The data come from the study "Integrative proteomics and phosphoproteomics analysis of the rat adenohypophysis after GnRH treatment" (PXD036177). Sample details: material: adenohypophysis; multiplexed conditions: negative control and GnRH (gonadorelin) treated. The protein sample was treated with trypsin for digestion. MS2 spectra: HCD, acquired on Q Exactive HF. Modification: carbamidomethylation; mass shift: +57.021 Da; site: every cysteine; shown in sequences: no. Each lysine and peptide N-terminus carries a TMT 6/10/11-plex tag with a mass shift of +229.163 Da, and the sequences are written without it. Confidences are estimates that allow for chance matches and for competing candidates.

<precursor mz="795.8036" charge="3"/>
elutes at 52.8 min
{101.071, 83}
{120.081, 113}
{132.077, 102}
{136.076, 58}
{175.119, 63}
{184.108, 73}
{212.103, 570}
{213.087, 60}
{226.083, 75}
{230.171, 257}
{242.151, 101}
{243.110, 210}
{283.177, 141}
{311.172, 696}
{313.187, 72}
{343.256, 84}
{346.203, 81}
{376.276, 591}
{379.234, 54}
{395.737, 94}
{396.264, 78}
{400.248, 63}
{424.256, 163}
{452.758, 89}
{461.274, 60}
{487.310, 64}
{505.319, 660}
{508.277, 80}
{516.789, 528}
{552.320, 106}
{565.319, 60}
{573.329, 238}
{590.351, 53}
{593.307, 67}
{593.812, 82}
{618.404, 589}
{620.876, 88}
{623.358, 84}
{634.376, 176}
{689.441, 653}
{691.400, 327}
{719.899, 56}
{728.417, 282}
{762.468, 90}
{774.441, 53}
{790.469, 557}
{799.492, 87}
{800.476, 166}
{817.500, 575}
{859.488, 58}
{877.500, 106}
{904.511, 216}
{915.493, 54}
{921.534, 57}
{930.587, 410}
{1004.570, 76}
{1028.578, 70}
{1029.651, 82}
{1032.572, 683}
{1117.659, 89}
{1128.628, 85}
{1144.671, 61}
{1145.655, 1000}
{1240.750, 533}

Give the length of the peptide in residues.
Its length is 17 residues.

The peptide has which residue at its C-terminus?
K = lysine.

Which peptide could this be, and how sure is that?
LYQGVNQLPNVIQALEK
Assignment confidence: high

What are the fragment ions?
y1 376.276
y2 505.319
y3 618.404
y4 689.441
y5 817.500
y6 930.587
y7 1029.651
y9 1240.750
y9^2 620.876
b1 343.256
b3 634.376
b4 691.400
b5 790.469
b6 904.511
b7 1032.572
b8 1145.655
y2-H2O 487.310
y5-H2O 799.492
y5-NH3 800.476
y5-H2O^2 400.248
b8-NH3 1128.628
a5 762.468
a7 1004.570
a8 1117.659
int(PN-CO) 184.108
int(PN) 212.103
int(QL) 242.151
int(NQ) 243.110
int(PNV) 311.172
int(IQA) 313.187
int(LPNV) 424.256
int(PNVIQ) 552.320
Imm-Q 101.071
Imm-Y 136.076
whole tag 230.171

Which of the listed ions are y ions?
y1, y2, y3, y4, y5, y6, y7 and y9.

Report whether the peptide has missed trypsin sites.
There are none.

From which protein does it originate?
DNA mismatch repair protein (Msh2, F7FQ51), residues 407 to 423.